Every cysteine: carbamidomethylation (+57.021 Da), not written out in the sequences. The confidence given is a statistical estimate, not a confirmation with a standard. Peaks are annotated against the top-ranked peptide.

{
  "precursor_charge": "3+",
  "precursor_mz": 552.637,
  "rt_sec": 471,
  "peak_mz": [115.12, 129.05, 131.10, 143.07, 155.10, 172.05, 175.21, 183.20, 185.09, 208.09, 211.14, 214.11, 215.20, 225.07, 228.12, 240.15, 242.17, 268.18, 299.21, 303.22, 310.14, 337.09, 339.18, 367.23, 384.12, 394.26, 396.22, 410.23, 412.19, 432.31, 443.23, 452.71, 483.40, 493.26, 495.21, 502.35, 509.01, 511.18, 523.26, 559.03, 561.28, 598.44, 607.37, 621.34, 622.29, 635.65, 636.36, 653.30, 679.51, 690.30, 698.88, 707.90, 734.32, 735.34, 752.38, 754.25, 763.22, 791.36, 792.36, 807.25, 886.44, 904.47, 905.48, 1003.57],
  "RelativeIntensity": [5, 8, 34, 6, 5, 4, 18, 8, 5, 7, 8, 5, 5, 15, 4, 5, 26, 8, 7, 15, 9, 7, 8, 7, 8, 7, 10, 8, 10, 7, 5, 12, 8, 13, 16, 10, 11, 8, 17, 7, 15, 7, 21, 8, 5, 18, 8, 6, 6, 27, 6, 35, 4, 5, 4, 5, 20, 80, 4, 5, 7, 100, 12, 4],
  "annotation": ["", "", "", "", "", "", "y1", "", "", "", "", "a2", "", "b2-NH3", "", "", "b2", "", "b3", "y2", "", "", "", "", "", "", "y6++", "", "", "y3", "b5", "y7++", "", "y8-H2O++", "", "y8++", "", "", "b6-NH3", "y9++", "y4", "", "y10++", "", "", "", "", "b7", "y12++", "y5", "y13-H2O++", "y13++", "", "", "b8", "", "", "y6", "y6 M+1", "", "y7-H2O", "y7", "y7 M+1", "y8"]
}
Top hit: LQGSGPLVLTEEEKR
Estimated probability: 0.99
Runners-up: -
Calculated mass: 1654.8890 Da; Intensity explained: 62%; Measured neutral mass: 1654.889 Da

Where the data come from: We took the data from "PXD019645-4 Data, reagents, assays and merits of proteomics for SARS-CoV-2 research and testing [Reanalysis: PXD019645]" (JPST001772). Protein digestion was performed with trypsin. Recorded on Orbitrap Fusion Lumos. Fragments were measured at unit resolution, so match them within 0.5 m/z.